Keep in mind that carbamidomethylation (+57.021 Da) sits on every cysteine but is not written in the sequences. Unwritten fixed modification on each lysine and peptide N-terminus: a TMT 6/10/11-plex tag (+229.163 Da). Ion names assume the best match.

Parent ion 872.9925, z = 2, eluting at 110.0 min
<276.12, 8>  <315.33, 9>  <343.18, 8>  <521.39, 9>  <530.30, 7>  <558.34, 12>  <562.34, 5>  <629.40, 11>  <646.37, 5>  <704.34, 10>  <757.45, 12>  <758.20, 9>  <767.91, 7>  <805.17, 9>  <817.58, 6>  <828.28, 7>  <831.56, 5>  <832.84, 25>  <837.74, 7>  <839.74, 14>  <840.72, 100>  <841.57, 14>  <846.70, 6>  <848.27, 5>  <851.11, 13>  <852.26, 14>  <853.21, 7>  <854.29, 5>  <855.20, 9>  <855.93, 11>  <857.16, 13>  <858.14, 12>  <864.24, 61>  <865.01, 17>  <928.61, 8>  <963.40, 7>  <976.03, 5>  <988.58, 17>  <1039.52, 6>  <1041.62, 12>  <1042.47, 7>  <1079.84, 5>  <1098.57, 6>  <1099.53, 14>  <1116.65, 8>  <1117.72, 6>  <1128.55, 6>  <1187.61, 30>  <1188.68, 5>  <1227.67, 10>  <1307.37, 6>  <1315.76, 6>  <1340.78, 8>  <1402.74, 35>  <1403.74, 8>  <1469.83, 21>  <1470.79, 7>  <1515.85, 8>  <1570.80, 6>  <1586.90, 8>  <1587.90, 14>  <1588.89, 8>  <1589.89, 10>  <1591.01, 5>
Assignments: y_2 276.12, y_6 704.34, y_7 817.58, y_9 988.58, y_10 1116.65, y_11 1187.61, y_12 1315.76, y_13 1402.74, b_1 343.18, b_3 558.34, b_4 629.40, b_5 757.45, b_7 928.61, b_8 1041.62, b_9 1128.55, b_10 1227.67, b_11 1340.78, b_12 1469.83, b_13 1570.80, y_10-H2O 1098.57, y_10-NH3 1099.53, a_1 315.33, a_3 530.30, precursor-H2O(2+) 864.24, b_8 isotope 1042.47, y_10 isotope 1117.72, y_11 isotope 1188.68, y_13 isotope 1403.74, b_12 isotope 1470.79
Hits: {"LSQAQGNLSVLETR": "confident"}
Mods: only the fixed ones | Elemental formula: C71[13C]4H130N21[15N]O25 | Mass error: +1.3 ppm | Intensity explained: 47% | Backbone bonds with an ion: 12 of 13 | Protein match: Immunoglobulin superfamily member 3 (IGSF3, O75054) | Protein positions: 819-832 | Measured neutral mass: 1743.970 Da | Residues whose order the peaks leave open: G6-N7

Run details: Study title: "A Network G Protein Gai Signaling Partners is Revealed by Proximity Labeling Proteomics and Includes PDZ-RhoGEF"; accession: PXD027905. The sample was taken from Homo sapiens. Cleavage enzyme: trypsin. Note that the data were acquired on Orbitrap Fusion with CID fragmentation. Fragment m/z values are accurate only to about 0.5.